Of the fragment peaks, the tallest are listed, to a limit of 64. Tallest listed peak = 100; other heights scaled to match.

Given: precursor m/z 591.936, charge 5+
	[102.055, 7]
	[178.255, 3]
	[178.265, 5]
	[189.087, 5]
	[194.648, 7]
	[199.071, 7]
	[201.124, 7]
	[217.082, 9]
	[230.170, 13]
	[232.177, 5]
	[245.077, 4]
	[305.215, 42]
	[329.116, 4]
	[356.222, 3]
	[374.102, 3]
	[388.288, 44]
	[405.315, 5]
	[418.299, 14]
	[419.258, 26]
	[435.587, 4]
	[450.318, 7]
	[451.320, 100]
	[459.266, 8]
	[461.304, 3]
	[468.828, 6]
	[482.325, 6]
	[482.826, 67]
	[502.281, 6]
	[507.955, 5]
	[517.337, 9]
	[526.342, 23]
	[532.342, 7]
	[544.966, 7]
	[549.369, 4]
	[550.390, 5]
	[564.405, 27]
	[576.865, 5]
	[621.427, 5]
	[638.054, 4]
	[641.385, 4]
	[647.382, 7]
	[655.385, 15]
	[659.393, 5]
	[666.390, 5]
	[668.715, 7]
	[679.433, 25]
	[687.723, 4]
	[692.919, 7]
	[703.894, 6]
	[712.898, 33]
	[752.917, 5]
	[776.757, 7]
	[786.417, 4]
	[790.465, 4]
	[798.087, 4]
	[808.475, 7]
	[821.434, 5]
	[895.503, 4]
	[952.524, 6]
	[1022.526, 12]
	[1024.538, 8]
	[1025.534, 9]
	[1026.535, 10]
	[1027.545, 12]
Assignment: (tmtpro)-NLK(tmtpro)SEEDM(ox)K(tmtpro)GSEDLK(tmtpro)
Confidence: 99%
Calculated monoisotopic mass: 2954.6377 Da
Matched intensity: 62%
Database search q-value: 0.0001
Measured neutral mass: 2954.644 Da
Residues the ladder does not order: none
Peak assignments: 451.320: y1, 482.826: b3^2+, 305.215: cleaved tag, 712.898: b7^2+, 564.405: y2, 419.258: b1, 679.433: y3, 526.342: b4^2+, 655.385: b6^2+, 217.082: SE internal, 517.337: b4-18^2+, 808.475: y4, 199.071: SE-18 internal, 102.055: immonium E, 692.919: y7^2+, 668.715: b9^3+, 532.342: b2, 952.524: y6, 703.894: b7-18^2+, 189.087: SE-28 internal, 798.087: b13^3+, 790.465: y4-18, 687.723: b10^3+, 245.077: ED internal, 895.503: y5, 786.417: b8^2+

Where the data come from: The biological source of the sample is Mus musculus. Experimental condition: material: heart. Protein cleavage by trypsin. Mass spectrometer Orbitrap Fusion Lumos, fragmentation HCD.